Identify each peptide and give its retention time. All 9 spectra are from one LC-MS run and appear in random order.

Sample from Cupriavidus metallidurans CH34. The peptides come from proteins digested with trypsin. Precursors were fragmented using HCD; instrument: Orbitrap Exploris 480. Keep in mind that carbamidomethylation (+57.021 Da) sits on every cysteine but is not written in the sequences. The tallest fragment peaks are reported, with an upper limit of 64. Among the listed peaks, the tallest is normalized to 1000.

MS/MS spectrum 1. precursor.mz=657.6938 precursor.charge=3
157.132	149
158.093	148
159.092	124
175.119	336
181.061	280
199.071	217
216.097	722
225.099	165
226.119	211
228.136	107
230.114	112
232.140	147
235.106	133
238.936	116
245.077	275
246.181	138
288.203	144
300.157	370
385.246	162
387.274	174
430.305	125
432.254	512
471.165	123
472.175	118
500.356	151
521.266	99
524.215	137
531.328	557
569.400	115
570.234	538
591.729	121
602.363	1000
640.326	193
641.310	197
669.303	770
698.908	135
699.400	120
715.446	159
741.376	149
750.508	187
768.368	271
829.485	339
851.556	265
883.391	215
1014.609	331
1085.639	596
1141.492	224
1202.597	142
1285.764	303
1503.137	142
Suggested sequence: SQSTGPQSLAYTHLIVIR
Probability: 99%
Other contenders: none in contention
Peaks accounted for:
216.10 → b2
1085.64 → y9
175.12 → y1
1014.61 → y8
1285.76 → y11
851.56 → y7
199.07 → b2-NH3
750.51 → y6
387.27 → y3
500.36 → y4
158.09 → y1-NH3
288.20 → y2
698.91 → y12-NH3++
Likely also present: HSMDVVVDEENLAVSIGR, 3+, precursor 657.33. Ions: b2 225.10, y2 232.14, y4 432.25, b4 471.17, y5 531.33, b5 570.23, y6 602.36, b6 669.30, y7 715.45, b7 768.37, y8 829.49, b10 1141.49, y11 1202.60
Eluted at 97.7 min

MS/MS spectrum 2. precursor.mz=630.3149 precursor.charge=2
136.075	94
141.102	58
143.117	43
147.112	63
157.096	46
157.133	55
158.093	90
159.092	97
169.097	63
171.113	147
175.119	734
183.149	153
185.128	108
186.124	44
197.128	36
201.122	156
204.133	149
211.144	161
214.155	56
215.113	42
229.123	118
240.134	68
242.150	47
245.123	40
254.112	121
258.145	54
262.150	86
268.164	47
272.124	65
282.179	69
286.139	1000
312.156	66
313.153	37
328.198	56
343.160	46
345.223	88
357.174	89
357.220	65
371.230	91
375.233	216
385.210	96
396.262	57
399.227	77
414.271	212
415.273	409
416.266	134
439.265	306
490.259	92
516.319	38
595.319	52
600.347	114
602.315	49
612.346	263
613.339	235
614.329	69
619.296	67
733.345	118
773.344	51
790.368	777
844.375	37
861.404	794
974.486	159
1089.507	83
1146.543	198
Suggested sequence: LGDLAGNEDLSR
Probability: 99%
Other contenders: none in contention
Peaks accounted for:
286.14 → b3
861.40 → y8
790.37 → y7
175.12 → y1
375.23 → y3
1146.54 → y11
974.49 → y9
201.12 → int LS
171.11 → b2
733.35 → y6
185.13 → int LA
490.26 → y4
371.23 → a4
158.09 → y1-NH3
357.17 → int GDLA
262.15 → y2
1089.51 → y10
399.23 → b4
619.30 → y5
357.22 → y3-H2O
157.13 → int LA-CO
258.15 → a3
773.34 → y7-NH3
242.15 → int LAG
143.12 → a2
245.12 → y2-NH3
844.38 → y8-NH3
Eluted at 48.3 min

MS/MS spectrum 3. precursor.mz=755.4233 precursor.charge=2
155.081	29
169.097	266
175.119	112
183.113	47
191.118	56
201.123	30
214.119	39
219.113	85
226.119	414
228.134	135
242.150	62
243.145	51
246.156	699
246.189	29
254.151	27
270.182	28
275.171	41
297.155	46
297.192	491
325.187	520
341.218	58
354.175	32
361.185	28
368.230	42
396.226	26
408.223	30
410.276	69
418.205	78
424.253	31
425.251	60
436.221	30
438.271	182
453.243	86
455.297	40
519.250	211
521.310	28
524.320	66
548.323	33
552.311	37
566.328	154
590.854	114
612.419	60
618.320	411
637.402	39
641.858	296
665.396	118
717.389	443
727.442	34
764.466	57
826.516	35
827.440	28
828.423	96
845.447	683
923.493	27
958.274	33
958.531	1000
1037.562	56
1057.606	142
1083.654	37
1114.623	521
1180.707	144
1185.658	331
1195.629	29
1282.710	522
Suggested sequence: AGVPAGVLQVVTGDAR
Probability: 99%
Other contenders: none in contention
Peaks accounted for:
958.53 → y9
246.16 → y2
845.45 → y8
1282.71 → y13
1114.62 → y11
325.19 → b4
297.19 → a4
717.39 → y7
226.12 → int PAG
618.32 → y6
1185.66 → y12
641.86 → y13++
169.10 → int PA
519.25 → y5
438.27 → int PAGVL
566.33 → int PAGVLQ
1057.61 → y10
228.13 → b3
665.40 → b8
175.12 → y1
828.42 → y8-NH3
453.24 → b6
418.21 → y4
524.32 → a7
242.15 → int LQ
425.25 → a6
341.22 → int VLQ
183.11 → int VT-H2O
368.23 → a5
637.40 → a8
552.31 → b7
201.12 → int VT
827.44 → y8-H2O
361.19 → y3
270.18 → int GVL
254.15 → int GVP
396.23 → b5
Eluted at 103.4 min

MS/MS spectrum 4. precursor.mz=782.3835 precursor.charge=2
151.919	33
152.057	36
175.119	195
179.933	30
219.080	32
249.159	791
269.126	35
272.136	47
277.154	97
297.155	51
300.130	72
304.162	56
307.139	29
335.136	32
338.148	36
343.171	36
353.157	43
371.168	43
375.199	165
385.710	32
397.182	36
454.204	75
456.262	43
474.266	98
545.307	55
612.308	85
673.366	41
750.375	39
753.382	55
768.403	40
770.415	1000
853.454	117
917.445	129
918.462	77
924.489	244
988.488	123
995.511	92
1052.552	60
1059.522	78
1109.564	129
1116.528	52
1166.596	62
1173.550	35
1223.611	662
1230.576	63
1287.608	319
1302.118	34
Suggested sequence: YIGGGGAAM[+15.9949]PQAVAER
Probability: 99%
Other contenders: none in contention
Peaks accounted for:
770.42 → y7
249.16 → a2
1223.61 → y14-CH4SO
1287.61 → y14
924.49 → y9-CH4SO
175.12 → y1
375.20 → y3
917.45 → y8
1109.56 → y12-CH4SO
988.49 → y9
853.45 → y8-CH4SO
474.27 → y4
277.15 → b2
1059.52 → y10
1230.58 → y13
1166.60 → y13-CH4SO
1052.55 → y11-CH4SO
304.16 → y2
545.31 → y5
753.38 → y7-NH3
297.16 → int PQA
456.26 → y4-H2O
673.37 → y6
219.08 → int AM[+15.9949]
Eluted at 39.9 min

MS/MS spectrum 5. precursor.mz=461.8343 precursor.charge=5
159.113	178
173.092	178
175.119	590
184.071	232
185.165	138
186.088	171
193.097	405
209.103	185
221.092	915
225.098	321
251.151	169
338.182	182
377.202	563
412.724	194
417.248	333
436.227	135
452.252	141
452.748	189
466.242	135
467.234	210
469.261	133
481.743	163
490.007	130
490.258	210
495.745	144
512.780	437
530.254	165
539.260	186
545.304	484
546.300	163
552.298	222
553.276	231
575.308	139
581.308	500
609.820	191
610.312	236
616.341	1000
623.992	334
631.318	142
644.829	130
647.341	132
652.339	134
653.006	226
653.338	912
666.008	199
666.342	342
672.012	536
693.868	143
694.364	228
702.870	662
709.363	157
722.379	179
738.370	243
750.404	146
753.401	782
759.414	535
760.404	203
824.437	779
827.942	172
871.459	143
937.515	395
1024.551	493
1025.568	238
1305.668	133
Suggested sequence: YGAGSGASHLVSGHSLAHAQLER
Probability: 99%
Other contenders: none in contention
Peaks accounted for:
616.34 → y5
221.09 → b2
653.34 → y12++
753.40 → y6
824.44 → y7
702.87 → y13++
175.12 → y1
377.20 → y6++
672.01 → y20+++
759.41 → y14++
581.31 → y10++
1024.55 → y9
545.30 → y4
512.78 → y9++
193.10 → a2
937.52 → y8
623.99 → y18+++
417.25 → y3
225.10 → int SH
694.36 → y13-NH3++
653.01 → y19+++
552.30 → y15+++
412.72 → y7++
609.82 → y11++
209.10 → int AH
338.18 → int SHL
827.94 → y15++
186.09 → int GAG
251.15 → int HL
750.40 → y14-H2O++
871.46 → y16++
693.87 → y13-H2O++
1305.67 → y12
469.26 → y8++
644.83 → y12-NH3++
Eluted at 45.1 min

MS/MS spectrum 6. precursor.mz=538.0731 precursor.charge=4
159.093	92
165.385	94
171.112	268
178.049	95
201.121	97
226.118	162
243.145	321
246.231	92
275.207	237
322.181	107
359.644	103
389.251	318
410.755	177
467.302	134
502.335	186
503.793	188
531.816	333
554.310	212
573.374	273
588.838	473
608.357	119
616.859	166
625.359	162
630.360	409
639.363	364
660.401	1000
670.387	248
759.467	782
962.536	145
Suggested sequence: AVKTVLAHLENTIVSALNKK
Probability: 99%
Other contenders: none in contention
Peaks accounted for:
660.40 → y6
759.47 → y7
588.84 → b11++
630.36 → b12-H2O++
639.36 → b12++
531.82 → b10++
243.15 → int NK
389.25 → y3
573.37 → y5
171.11 → b2
275.21 → y2
502.34 → y4
410.76 → b8++
467.30 → b9++
201.12 → int TV
Eluted at 123.0 min

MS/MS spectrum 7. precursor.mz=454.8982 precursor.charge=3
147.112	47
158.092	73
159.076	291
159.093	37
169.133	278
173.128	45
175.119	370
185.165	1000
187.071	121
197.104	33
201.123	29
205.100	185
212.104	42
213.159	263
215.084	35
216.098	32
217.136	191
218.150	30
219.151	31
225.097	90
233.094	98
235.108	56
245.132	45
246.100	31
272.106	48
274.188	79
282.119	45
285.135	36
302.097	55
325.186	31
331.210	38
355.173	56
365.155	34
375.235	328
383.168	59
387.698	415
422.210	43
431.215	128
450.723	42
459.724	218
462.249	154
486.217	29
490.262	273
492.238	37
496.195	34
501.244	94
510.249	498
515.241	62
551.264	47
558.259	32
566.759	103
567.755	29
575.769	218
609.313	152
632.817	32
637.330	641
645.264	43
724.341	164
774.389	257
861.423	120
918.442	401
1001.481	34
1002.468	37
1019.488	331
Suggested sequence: VLMTGSHFDTVR
Probability: 99%
Other contenders: none in contention
Peaks accounted for:
185.17 → a2
637.33 → y5
510.25 → y9++
387.70 → y6++
918.44 → y8
175.12 → y1
1019.49 → y9
375.24 → y3
159.08 → int TG
490.26 → y4
213.16 → b2
774.39 → y6
459.72 → y8++
575.77 → y10++
217.14 → int LM-CO
205.10 → int MT-CO
431.22 → y7++
861.42 → y7
566.76 → y10-H2O++
233.09 → int MT
501.24 → y9-H2O++
225.10 → int SH
274.19 → y2
158.09 → y1-NH3
383.17 → int TGSH
173.13 → int TV-CO
282.12 → int GSH
245.13 → int LM
422.21 → y7-H2O++
450.72 → y8-H2O++
1002.47 → y9-NH3
285.14 → int HF
215.08 → int MT-H2O
1001.48 → y9-H2O
197.10 → int SH-CO
201.12 → int TV
Likely also present: DADFGMVR, 2+, precursor 455.71. Ions: b2 187.07, b3 302.10, y4 462.25, y5 609.31, y6 724.34
Eluted at 49.8 min

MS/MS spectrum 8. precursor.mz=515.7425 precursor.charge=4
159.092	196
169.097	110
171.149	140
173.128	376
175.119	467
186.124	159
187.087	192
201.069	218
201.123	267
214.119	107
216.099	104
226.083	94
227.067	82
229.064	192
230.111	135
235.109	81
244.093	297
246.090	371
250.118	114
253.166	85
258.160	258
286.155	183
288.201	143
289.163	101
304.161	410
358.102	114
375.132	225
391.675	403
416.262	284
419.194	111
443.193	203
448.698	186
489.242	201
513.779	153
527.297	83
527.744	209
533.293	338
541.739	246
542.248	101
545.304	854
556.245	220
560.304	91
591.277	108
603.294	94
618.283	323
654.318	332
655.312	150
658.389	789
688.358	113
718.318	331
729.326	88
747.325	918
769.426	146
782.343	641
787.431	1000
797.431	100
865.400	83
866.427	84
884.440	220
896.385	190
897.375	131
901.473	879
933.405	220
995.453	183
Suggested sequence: LRM[+15.9949]GEDFTVVNPEHDER
Probability: 99%
Other contenders: none in contention
Peaks accounted for:
782.34 → y6
175.12 → y1
304.16 → y2
391.68 → y6++
654.32 → b6-CH4SO
718.32 → b6
556.25 → y4
896.39 → y7
448.70 → y7++
995.45 → y8
603.29 → b5
253.17 → b2-NH3
Eluted at 47.5 min

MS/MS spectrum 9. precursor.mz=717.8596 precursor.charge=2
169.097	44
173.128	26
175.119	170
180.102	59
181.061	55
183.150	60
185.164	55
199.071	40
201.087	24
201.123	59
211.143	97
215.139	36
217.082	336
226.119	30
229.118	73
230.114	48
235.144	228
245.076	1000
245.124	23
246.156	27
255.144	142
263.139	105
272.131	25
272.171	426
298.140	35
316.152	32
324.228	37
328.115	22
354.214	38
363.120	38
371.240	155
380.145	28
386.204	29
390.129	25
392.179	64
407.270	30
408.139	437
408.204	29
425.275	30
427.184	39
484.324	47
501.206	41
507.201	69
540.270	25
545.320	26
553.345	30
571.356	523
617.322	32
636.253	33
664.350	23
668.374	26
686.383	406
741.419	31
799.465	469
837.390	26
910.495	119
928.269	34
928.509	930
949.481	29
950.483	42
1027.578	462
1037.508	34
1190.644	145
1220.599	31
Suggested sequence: DEYVELDSIVPR
Probability: 99%
Other contenders: none in contention
Peaks accounted for:
245.08 → b2
928.51 → y8
571.36 → y5
799.47 → y7
1027.58 → y9
408.14 → b3
272.17 → y2
686.38 → y6
217.08 → a2
235.14 → int YV-CO
175.12 → y1
371.24 → y3
1190.64 → y10
255.14 → y2-NH3
910.50 → y8-H2O
263.14 → int YV
229.12 → int VE
392.18 → int EYV
201.12 → int SI
484.32 → y4
354.21 → y3-NH3
298.14 → int LDS-H2O
636.25 → b5
316.15 → int LDS
553.35 → y5-H2O
380.15 → a3
668.37 → y6-H2O
173.13 → int SI-CO
390.13 → b3-H2O
Eluted at 103.1 min